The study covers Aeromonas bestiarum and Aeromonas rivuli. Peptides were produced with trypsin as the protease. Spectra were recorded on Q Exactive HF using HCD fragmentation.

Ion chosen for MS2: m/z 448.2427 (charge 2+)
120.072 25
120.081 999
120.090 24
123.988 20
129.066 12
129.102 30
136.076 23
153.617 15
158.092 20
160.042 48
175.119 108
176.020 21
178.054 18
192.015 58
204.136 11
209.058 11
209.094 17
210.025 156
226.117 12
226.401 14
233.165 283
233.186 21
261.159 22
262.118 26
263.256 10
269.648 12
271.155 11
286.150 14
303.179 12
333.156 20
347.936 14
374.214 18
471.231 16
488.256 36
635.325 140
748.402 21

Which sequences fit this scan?
1. FIFNAQR 0.99

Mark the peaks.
{"immonium F": 120.081, "y1-NH3": 158.092, "y1": 175.119, "a2": 233.165, "b2": 261.159, "FN internal": 262.118, "y2-NH3": 286.150, "y2": 303.179, "FNA internal": 333.156, "y3": 374.214, "y4-NH3": 471.231, "y4": 488.256, "y5": 635.325, "y6": 748.402}

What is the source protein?
Ribonuclease R (rnr, A0AA42V8W7, Aeromonas caviae), residues 437 to 443 (not unique: other genes encoding it, 2).

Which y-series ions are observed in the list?
y1, y2, y3, y4, y5 and y6.

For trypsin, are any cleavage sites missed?
No site was missed.

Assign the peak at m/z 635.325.
The peak at m/z 635.325 is y5: the last 5 residues (FNAQR), charge 1+.